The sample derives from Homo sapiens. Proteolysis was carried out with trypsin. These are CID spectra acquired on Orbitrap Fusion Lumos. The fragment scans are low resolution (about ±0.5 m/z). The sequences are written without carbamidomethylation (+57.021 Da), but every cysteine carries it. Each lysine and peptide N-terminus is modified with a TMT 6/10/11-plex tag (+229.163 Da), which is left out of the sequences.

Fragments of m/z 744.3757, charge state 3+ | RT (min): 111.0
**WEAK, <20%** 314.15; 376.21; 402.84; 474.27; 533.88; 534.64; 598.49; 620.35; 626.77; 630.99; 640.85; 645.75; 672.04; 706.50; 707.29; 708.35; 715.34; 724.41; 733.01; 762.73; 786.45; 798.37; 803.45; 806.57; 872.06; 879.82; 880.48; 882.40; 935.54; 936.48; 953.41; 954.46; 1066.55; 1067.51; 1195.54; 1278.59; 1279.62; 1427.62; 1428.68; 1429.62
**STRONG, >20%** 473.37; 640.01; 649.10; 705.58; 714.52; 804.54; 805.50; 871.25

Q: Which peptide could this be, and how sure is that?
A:
- DVCDYAIETMPSFPK | confident

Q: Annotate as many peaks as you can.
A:
705.58 b10-H2O++
804.54 y5
640.01 y9++
805.50 y5 13C
649.10 b9++
473.37 y2
714.52 b10++
871.25 b13-H2O++
402.84 y5++
1427.62 b10
598.49 b8++
474.27 y2 13C
533.88 b7++
953.41 b6
879.82 b13++
1066.55 b7
620.35 y3
630.99 y9-H2O++
786.45 y5-H2O
954.46 b6 13C
1067.51 b7 13C
1195.54 b8
882.40 b5

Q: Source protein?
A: Rho guanine nucleotide exchange factor 35 (ARHGEF35, A5YM69), residues 66 to 80 (not unique: other genes encoding it, 1).

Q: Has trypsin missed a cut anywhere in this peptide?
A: None.